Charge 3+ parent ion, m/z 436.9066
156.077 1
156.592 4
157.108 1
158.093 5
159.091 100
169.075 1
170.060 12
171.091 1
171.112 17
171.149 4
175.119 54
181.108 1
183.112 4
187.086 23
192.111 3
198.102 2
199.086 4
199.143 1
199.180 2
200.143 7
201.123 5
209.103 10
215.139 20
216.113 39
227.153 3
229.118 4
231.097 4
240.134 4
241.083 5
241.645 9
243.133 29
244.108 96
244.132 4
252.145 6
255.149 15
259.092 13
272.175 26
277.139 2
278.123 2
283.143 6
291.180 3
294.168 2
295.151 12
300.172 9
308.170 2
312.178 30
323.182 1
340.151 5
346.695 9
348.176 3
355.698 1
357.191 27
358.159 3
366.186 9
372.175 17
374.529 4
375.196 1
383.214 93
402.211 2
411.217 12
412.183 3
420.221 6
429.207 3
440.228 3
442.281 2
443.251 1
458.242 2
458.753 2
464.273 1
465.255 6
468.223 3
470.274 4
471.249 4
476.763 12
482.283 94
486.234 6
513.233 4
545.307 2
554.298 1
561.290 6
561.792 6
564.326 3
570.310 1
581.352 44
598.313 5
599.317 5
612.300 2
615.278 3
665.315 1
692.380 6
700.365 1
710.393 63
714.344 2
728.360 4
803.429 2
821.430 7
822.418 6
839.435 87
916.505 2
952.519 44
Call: LGWLEEVVAHR, probability 99%
Chemical formula: C60H93N17O16; Theoretical neutral mass: 1307.6986 Da; Precursor mass error: -0.5 ppm; Bonds covered: 10 of 10; Protein match: Peptide/nickel/opine uptake family ABC transporter, ATP-binding protein (SPO2998, Q5LP52); Taxon: Ruegeria pomeroyi; Observed mass: 1307.698 Da; Residues the ladder does not order: none
Fragment assignments: immonium W 159.091; internal GW 244.108; y4 482.283; y3 383.214; y7 839.435; y6 710.393; y1 175.119; y8 952.519; y5 581.352; internal GW-CO 216.113; y2 312.178; internal LE 243.133; b3 357.191; internal WL-CO 272.175; internal LE-CO 215.139; b2 171.112; internal LEE 372.175; internal EE 259.092; y7-H2O++ 411.217; y8++ 476.763; y2-NH3 295.151; internal AH 209.103; internal WL 300.172; y3-NH3 366.186; y4++ 241.645; y6-H2O++ 346.695; y7-H2O 821.430; y6-H2O 692.380; y4-NH3 465.255; internal GWLE 486.234; y9-NH3++ isotope 561.792; y9-NH3++ 561.290; y7++ 420.221; b5 599.317; internal EE-H2O 241.083; internal EV-CO 201.123; internal EEV-H2O 340.151; y1-NH3 158.093; y10++ 598.313; y2++ 156.592; b4 470.274; internal EE-CO 231.097; internal VV-CO 171.149; internal EV 229.118; b6 728.360; y3++ 192.111; internal EEV 358.159; y5-NH3 564.326; y5++ 291.180; a4 442.281; internal VAH 308.170; y2-H2O 294.168; internal AH-CO 181.108; y4-H2O 464.273; y6++ 355.698; y1-H2O 157.108; a6 700.365; internal VV 199.143

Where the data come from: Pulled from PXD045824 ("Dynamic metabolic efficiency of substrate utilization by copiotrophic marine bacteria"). Species in the dataset: Alteromonas macleodii and Ruegeria pomeroyi DSS-3. Recorded for this sample: strain: DSS-3; material: cells; medium: acetate. The sample was digested using trypsin. Instrument: Orbitrap Fusion.